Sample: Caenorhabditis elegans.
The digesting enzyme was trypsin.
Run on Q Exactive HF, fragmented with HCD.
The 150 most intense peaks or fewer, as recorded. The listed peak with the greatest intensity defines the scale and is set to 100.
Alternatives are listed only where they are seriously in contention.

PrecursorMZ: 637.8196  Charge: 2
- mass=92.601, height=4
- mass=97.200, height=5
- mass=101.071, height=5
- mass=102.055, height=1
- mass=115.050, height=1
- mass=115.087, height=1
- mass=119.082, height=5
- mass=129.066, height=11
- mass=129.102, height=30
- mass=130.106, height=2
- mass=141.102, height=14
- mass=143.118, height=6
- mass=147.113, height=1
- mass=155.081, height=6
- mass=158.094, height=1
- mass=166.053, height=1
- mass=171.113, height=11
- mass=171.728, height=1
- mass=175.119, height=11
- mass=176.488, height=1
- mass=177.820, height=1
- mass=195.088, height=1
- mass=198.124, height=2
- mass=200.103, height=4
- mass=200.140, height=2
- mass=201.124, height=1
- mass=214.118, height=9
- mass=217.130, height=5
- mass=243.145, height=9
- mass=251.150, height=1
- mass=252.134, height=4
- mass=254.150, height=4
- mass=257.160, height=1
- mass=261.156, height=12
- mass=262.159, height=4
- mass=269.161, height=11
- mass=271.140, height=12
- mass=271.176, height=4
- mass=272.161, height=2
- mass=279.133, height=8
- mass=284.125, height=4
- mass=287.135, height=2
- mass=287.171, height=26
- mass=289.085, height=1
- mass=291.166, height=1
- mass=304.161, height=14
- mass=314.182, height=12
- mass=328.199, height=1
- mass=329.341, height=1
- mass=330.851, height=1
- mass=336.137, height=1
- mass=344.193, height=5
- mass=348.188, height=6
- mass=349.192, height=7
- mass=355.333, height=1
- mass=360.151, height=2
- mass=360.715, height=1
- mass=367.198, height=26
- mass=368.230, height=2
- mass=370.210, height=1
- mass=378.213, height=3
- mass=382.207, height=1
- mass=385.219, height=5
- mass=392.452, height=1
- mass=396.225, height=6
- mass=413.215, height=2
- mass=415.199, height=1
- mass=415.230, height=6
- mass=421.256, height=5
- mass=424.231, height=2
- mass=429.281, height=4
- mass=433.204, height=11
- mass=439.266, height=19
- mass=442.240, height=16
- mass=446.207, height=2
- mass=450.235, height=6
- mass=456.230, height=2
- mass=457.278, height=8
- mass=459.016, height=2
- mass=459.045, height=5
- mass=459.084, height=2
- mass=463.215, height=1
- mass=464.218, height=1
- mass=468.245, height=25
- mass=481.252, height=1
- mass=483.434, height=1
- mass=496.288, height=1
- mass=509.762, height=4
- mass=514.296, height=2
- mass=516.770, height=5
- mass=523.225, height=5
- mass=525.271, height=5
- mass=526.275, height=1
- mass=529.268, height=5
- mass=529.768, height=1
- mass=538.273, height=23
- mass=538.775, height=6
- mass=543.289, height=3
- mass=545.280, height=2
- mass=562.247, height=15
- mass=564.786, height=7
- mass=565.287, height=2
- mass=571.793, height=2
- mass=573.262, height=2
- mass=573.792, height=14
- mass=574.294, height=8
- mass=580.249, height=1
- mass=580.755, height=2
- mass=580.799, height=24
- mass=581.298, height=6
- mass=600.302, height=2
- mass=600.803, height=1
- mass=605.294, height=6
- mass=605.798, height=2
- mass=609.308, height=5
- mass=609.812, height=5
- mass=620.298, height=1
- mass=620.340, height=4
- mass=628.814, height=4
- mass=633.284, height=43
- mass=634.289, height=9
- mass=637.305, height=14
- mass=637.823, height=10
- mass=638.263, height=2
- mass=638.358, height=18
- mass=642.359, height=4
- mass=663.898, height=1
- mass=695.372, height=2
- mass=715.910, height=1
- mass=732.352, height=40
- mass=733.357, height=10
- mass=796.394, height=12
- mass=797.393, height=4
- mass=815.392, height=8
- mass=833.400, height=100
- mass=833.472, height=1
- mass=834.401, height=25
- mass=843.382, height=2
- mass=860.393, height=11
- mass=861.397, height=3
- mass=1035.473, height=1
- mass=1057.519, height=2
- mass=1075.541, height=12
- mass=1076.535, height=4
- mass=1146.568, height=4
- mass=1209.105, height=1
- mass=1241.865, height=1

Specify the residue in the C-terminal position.
It is arginine (R).

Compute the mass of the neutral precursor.
Applying (m/z − 1.00728) × 2 yields 1273.625 Da.

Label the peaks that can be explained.
175.119 (y(1)), 304.161 (y(2)), 433.204 (y(3)), 562.247 (y(4)), 633.284 (y(5)), 732.352 (y(6)), 833.400 (y(7)), 1075.541 (y(8)), 538.273 (y(8)^2), 1146.568 (y(9)), 573.792 (y(9)^2), 609.308 (y(10)^2), 129.066 (b(2)), 200.103 (b(3)), 442.240 (b(4)), 543.289 (b(5)), 642.359 (b(6)), 158.094 (y(1)-NH3), 287.135 (y(2)-NH3), 815.392 (y(7)-H2O), 1057.519 (y(8)-H2O), 529.268 (y(8)-H2O^2), 564.786 (y(9)-H2O^2), 600.302 (y(10)-H2O^2), 424.231 (b(4)-H2O), 101.071 (a(2)), 628.814 (prec-H2O^2), 637.823 (prec^2), 143.118 (internal-VA-CO), 171.113 (internal-VA), 201.124 (internal-TV), 254.150 (internal-TVA-H2O), 272.161 (internal-TVA), 314.182 (internal-AK(gg)), 344.193 (internal-K(gg)T), 385.219 (internal-AAK(gg)), 415.230 (internal-AK(gg)T), 514.296 (internal-AK(gg)TV), 102.055 (imm(E)), 529.768 (y(8)-H2O^2+i), 538.775 (y(8)^2+i), 565.287 (y(9)-H2O^2+i), 574.294 (y(9)^2+i), 600.803 (y(10)-H2O^2+i), 609.812 (y(10)^2+i), 634.289 (y(5)+i), 733.357 (y(6)+i), 834.401 (y(7)+i), 1076.535 (y(8)+i)

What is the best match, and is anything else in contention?
GAAK(gg)TVAEEER (0.99)

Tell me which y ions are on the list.
y1, y2, y3, y4, y5, y6, y7, y8, y9 and y10.

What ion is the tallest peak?
You are looking at y(7) at m/z 833.400, which corresponds to the last 7 residues (TVAEEER), charge 1+.

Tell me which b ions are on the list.
b2, b3, b4, b5 and b6.